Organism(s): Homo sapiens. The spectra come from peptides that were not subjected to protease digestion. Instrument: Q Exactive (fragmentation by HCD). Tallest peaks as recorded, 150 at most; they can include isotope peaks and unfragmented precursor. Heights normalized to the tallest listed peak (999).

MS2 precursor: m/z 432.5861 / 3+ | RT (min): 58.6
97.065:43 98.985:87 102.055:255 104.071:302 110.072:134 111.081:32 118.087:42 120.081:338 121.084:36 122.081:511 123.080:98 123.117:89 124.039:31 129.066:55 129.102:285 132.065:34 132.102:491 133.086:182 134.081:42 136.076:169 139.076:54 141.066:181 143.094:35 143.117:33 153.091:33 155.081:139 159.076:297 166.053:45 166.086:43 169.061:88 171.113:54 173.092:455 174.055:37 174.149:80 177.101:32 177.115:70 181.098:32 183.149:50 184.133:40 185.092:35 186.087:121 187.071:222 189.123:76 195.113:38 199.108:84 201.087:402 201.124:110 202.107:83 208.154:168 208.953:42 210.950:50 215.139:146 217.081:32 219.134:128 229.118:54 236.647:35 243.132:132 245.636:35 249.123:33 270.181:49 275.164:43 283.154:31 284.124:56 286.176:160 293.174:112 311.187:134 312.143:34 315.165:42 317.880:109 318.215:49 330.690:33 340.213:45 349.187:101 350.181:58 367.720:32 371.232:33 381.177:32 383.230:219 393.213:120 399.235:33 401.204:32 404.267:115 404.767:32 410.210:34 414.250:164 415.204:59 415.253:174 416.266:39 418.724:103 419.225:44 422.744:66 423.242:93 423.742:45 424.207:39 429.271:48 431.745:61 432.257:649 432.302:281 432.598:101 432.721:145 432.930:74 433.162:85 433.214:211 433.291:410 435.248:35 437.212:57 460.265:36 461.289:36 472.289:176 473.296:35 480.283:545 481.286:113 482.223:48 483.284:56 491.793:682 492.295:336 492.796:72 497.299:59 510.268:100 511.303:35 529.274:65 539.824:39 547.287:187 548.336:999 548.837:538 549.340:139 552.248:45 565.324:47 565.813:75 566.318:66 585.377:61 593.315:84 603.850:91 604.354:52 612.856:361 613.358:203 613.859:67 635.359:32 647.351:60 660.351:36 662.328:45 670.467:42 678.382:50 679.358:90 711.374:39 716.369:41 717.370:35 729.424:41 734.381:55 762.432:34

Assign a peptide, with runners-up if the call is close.
AELPRGSIPRSL
Confidence: firm

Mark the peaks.
y_1 +L 132.102, y_2 +S 219.134, y_4 +PR 472.289, y_4²⁺ 236.647, y_5 +I 585.377, y_7 +GS 729.424, y_9²⁺ +PR 491.793, y_10²⁺ +L 548.336, y_11²⁺ +E 612.856, b_2 +AE 201.087, b_7 711.374, y_2-H2O 201.124, y_9-NH3²⁺ 483.284, y_10-NH3²⁺ 539.824, y_11-H2O²⁺ 603.850, b_4-H2O 393.213, b_5-H2O²⁺ 275.164, a_2 173.092, a_3 286.176, imm(E) 102.055, y_4 iso1 473.296, y_9²⁺ iso1 492.295, y_9²⁺ iso2 492.796, y_10²⁺ iso1 548.837, y_10²⁺ iso2 549.340, y_11-H2O²⁺ iso1 604.354, y_11²⁺ iso1 613.358, y_11²⁺ iso2 613.859

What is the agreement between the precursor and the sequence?
Expected m/z 432.5859; deviation +0.6 ppm.

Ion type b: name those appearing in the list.
b2 and b7.

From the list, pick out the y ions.
y1, y2, y4, y5, y7, y9, y10 and y11.